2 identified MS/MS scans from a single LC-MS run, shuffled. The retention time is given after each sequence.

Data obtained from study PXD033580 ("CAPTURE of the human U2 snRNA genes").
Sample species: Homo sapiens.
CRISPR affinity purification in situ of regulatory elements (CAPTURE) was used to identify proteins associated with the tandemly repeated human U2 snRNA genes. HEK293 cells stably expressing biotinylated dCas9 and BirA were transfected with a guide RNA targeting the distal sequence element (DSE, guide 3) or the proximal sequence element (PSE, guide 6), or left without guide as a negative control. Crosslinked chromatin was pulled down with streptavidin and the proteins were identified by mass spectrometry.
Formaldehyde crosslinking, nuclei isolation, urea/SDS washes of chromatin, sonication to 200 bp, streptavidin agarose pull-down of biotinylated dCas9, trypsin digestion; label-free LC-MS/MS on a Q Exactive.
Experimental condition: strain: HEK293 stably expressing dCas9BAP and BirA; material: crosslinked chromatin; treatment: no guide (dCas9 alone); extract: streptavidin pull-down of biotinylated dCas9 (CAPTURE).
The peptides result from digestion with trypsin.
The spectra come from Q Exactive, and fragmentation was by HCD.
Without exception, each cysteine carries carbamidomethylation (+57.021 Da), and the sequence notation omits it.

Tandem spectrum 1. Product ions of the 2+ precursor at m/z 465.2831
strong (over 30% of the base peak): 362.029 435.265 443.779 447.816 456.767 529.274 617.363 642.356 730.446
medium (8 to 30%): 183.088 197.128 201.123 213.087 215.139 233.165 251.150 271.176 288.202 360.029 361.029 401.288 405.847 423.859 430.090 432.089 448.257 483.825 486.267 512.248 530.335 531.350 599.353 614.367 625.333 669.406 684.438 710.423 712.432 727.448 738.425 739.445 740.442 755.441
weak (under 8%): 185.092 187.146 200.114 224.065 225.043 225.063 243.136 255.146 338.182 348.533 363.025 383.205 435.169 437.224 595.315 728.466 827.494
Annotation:
288.202 y2 +LR
401.288 y3 +L
530.335 y4 +E
617.363 y5 +S
730.446 y6 +L
200.114 b1 +(+43.01)-R
529.274 b4 +LSE
642.356 b5 +L
755.441 b6 +L
271.176 y2-NH3
599.353 y5-H2O
712.432 y6-H2O
383.205 b3-NH3
512.248 b4-NH3
625.333 b5-NH3
614.367 a5
727.448 a6
456.767 parent-NH3++
Peptide candidates:
  (+43.01)-RLSELLR [90%]
RT (min): 55.6

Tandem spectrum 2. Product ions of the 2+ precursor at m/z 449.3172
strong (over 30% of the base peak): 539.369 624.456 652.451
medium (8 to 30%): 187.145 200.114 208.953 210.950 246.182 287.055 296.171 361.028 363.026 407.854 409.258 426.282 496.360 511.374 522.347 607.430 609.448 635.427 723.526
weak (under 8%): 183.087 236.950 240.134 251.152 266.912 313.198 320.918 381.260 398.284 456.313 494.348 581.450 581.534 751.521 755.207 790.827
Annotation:
246.182 y2 +VK
200.114 b1 +(+43.01)-R
313.198 b2 +I
426.282 b3 +I
539.369 b4 +L
652.451 b5 +L
751.521 b6 +V
296.171 b2-NH3
409.258 b3-NH3
522.347 b4-NH3
635.427 b5-NH3
398.284 a3
511.374 a4
624.456 a5
723.526 a6
Peptide candidates:
  (+43.01)-RIILLVK [85%]
RT (min): 61.7